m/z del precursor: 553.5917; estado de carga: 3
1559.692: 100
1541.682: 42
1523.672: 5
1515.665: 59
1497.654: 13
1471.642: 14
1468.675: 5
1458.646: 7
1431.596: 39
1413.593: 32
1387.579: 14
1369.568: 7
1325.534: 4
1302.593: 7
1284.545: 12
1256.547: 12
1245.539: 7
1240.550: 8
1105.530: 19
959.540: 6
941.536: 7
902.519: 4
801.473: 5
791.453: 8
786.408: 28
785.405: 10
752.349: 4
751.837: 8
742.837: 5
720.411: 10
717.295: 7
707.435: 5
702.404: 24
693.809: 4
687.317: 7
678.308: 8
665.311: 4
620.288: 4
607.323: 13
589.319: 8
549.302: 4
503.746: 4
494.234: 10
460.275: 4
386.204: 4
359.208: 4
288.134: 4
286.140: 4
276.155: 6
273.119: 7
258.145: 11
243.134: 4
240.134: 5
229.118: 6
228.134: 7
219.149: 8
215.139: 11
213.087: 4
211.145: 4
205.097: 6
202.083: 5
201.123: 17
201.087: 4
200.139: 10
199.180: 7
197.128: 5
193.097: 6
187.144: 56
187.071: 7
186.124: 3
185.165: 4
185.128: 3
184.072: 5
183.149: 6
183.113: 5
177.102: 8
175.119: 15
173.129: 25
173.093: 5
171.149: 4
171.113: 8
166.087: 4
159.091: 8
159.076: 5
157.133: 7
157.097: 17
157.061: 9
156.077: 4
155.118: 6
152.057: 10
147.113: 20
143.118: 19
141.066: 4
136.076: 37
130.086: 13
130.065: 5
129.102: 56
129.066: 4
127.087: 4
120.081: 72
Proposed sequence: VGEATETALTC[Carbamidomethyl]LVEK, carrying a calcium ion in place of two protons (+37.947 Da) at an undetermined site
ID confidence: strong, 90%
Measured neutral mass: 1657.753 Da
Peak assignments: a2 = 129.102, y1-NH3 = 130.086, y1 = 147.113, b2 = 157.097, a3 = 258.145, y2 = 276.155, b3 = 286.140, y12-H2O(2+) = 678.308, y12(2+) = 687.317, y13-H2O(2+) = 742.837, y13(2+) = 751.837, a12 = 1256.547, b12 = 1284.545, y11 = 1302.593, y14-H2O = 1541.682, y14 = 1559.692

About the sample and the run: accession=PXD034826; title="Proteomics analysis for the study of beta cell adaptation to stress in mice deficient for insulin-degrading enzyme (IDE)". The specimen is from Mus musculus. The sample: strain: NOD; material: pancreatic islets. Digestion: trypsin. The peptides were measured on timsTOF. Where isotope peaks gave a fragment's charge, it was converted to its singly charged m/z.